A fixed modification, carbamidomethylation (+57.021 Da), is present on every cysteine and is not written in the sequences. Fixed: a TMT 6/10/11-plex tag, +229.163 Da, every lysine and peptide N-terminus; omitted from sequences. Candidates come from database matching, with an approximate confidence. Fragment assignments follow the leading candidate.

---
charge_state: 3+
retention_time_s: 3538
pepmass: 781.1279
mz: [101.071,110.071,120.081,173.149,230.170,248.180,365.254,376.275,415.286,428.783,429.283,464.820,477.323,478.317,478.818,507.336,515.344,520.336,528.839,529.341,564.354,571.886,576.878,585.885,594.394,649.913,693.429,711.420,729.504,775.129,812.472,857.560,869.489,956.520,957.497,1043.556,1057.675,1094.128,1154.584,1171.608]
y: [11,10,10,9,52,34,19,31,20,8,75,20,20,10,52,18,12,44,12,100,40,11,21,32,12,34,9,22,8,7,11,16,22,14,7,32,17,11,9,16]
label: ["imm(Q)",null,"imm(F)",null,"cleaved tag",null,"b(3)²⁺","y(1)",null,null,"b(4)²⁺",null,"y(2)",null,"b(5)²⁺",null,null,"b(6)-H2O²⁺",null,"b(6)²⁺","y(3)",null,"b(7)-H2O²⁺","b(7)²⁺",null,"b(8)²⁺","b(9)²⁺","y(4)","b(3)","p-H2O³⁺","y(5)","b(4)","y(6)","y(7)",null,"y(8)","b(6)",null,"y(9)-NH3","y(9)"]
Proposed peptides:
#1 KAAQVTIQSSGTFSTK (prob. 99%)
Modifications: only the fixed ones
Error: -0.1 ppm
Backbone bonds with an ion: 13 of 15
Source protein: Alpha-2-macroglobulin (A2M, Q7SIH1)
Position in protein: 1311-1326
Measured neutral mass: 2340.362 Da
Order not shown by the fragments: K1-A3

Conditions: The origin of the sample is Bos taurus. For digestion, trypsin was used. Instrument | Q Exactive Plus.